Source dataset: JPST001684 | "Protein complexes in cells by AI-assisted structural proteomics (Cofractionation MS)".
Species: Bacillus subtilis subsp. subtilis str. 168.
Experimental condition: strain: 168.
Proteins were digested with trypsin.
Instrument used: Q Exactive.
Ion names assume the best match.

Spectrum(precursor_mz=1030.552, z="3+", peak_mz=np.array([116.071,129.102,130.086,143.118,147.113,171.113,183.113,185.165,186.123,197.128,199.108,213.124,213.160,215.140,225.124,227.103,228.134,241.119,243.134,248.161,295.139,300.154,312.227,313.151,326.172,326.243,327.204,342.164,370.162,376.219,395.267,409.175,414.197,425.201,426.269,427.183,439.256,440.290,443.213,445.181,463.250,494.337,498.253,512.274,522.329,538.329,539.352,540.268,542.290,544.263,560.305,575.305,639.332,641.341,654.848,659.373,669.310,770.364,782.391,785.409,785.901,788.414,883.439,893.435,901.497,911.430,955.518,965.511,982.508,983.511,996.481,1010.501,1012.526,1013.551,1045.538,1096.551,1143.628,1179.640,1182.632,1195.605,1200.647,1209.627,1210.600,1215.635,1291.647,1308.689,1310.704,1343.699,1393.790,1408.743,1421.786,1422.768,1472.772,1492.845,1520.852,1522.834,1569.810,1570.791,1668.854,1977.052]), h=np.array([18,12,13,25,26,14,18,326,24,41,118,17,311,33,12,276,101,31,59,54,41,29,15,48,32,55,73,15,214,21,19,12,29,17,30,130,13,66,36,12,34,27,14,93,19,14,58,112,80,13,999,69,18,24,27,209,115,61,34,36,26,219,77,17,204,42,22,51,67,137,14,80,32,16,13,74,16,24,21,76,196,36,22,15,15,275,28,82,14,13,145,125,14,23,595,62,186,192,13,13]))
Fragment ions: 116.071 is y(2)-NH3(2+), 129.102 is y(1)-H2O, 130.086 is y(1)-NH3, 143.118 is internal GI-CO, 147.113 is y(1), 171.113 is internal GI, 185.165 is a(2), 197.128 is internal PV, 199.108 is internal PE-CO, 213.160 is b(2), 215.140 is internal EI-CO, 225.124 is internal EI-H2O, 227.103 is internal PE, 228.134 is internal LN, 243.134 is internal EI, 248.161 is y(2), 295.139 is internal PSQ-H2O, 300.154 is internal GIE, 313.151 is internal PSQ, 326.172 is internal PVE, 326.243 is b(3), 327.204 is internal VLN, 370.162 is internal PEE[Methyl], 376.219 is y(3), 414.197 is internal PSQT, 426.269 is internal VLNV, 427.183 is internal PEE[Methyl]G, 439.256 is internal PVEI, 440.290 is b(4), 443.213 is internal EE[Methyl]GI, 445.181 is internal GYSH, 463.250 is y(4), 522.329 is b(5)-NH3, 539.352 is b(5), 540.268 is internal PEE[Methyl]GI, 542.290 is y(5)-H2O, 560.305 is y(5), 654.848 is b(12)(2+), 659.373 is y(6), 669.310 is internal PEE[Methyl]GIE, 785.409 is y(14)(2+), 788.414 is y(7), 901.497 is y(8), 965.511 is b(9)-H2O, 1012.526 is y(9)-H2O, 1045.538 is y(19)-NH3(2+), 1143.628 is y(10), 1179.640 is b(11), 1182.632 is y(11)-H2O, 1200.647 is y(11), 1291.647 is b(12)-NH3, 1308.689 is b(12), 1343.699 is y(12), 1393.790 is a(13), 1421.786 is b(13), 1472.772 is y(13), 1492.845 is a(14), 1520.852 is b(14), 1569.810 is y(14), 1668.854 is y(15)
ID: LVLNVGYSHPVEIVPEE[Methyl]GIEIEVPSQTK [85%]
PTMs: methylation on E17
Calculated mass: 3088.6332 Da
Matched intensity: 78%
Bond coverage: 20 of 27
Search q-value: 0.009
Taxon: Bacillus subtilis